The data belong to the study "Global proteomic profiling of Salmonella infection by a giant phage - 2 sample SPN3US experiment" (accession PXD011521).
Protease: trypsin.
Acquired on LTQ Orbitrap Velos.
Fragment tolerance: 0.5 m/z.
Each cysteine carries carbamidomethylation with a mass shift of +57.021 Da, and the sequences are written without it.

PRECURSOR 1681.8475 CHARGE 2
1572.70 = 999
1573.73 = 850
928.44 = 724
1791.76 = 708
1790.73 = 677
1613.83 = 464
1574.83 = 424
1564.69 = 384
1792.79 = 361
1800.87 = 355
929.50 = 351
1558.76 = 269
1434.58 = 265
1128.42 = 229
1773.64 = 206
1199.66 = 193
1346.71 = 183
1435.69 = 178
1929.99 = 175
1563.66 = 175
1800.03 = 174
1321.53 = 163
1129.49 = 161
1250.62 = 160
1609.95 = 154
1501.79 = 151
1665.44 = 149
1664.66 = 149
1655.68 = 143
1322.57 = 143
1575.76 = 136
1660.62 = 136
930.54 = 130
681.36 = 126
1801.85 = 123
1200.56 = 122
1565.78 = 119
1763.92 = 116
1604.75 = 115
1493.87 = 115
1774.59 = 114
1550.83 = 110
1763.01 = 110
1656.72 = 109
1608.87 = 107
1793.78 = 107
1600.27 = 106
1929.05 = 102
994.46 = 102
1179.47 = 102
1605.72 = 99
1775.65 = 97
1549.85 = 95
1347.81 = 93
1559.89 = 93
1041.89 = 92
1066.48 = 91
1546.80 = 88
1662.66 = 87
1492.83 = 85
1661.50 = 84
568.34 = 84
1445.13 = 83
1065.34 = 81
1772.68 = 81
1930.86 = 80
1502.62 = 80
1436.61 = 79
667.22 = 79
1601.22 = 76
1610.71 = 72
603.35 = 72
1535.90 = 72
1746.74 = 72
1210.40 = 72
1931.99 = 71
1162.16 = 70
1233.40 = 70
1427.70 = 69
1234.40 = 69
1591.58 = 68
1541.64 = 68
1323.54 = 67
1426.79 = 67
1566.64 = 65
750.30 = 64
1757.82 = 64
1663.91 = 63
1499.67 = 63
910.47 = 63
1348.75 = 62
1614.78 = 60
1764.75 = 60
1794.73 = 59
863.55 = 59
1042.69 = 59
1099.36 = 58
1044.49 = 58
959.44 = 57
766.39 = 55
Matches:
1. HHQTYVNNANAALENLPEFASLPVEELITK [99%]
Modified residues: none | Formula: C150H232N40O48 | Calculated mass: 3361.6943 Da | Precursor error: -4.1 ppm | Bond coverage: 17 of 29 | Neutral mass: 3361.680 Da | Residues the ladder does not order: H1-Y5, N15-L16, P17-E18, A20-L22, P23-E25, I28-T29
Fragment assignments:
| m/z | ion |
|---|---|
| 603.35 | y5 |
| 667.22 | b5 |
| 766.39 | b6 |
| 910.47 | y8-18 |
| 928.44 | y8 |
| 929.50 | y8 13C |
| 994.46 | b8 |
| 1065.34 | b9 |
| 1179.47 | b10 |
| 1199.66 | y11 |
| 1200.56 | y11 13C |
| 1233.40 | b11-17 |
| 1250.62 | b11 |
| 1321.53 | b12 |
| 1322.57 | b12 13C |
| 1346.71 | y12 |
| 1347.81 | y12 13C |
| 1434.58 | b13 |
| 1435.69 | b13 13C |
| 1445.13 | b26^2 |
| 1501.79 | b27^2 |
| 1563.66 | b14 |
| 1572.70 | y14 |
| 1573.73 | y14 13C |
| 1608.87 | b29^2 |
| 1660.62 | b15-17 |
| 1661.50 | b15-17 13C |
| 1772.68 | b16-18 |
| 1790.73 | b16 |
| 1791.76 | b16 13C |
| 1800.03 | y16 |
| 1929.05 | y17 |